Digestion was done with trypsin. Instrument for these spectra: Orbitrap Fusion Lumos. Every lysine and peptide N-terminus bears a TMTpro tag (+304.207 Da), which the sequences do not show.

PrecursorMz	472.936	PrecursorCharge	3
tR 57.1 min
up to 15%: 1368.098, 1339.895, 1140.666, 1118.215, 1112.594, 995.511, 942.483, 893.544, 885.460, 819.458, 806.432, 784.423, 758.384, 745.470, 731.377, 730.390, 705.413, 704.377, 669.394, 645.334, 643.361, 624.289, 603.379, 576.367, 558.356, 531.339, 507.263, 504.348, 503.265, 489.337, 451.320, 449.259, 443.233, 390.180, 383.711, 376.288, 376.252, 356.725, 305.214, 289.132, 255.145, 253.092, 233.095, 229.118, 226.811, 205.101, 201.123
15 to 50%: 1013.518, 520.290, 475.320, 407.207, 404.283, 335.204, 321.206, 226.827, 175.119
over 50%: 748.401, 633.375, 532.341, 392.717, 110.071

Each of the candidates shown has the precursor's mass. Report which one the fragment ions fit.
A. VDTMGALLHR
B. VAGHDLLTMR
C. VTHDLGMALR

It's B: VAGHDLLTMR. Totals of matched b and y ions: 4 for A, 18 for B and 4 for C.

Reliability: very strong
Assigned peaks:
175.119  y1+ +R
407.207  y3+ +TM
520.290  y4+ +L
633.375  y5+ +L
748.401  y6+ +D
885.460  y7+ +H
443.233  y7++
942.483  y8+ +G
1013.518  y9+ +A
507.263  y9++
404.283  b1+ +V
475.320  b2+ +A
532.341  b3+ +G
669.394  b4+ +H
335.204  b4++
784.423  b5+ +D
392.717  b5++
449.259  b6++ +L
289.132  y2-NH3+
390.180  y3-NH3+
503.265  y4-NH3+
730.390  y6-H2O+
731.377  y6-NH3+
995.511  y9-H2O+
383.711  b5-H2O++
376.288  a1+
504.348  a3+
201.123  int. DL-CO
205.101  int. TM-CO
229.118  int. DL
233.095  int. TM
253.092  int. HD
110.071  imm. H
305.214  cleaved tag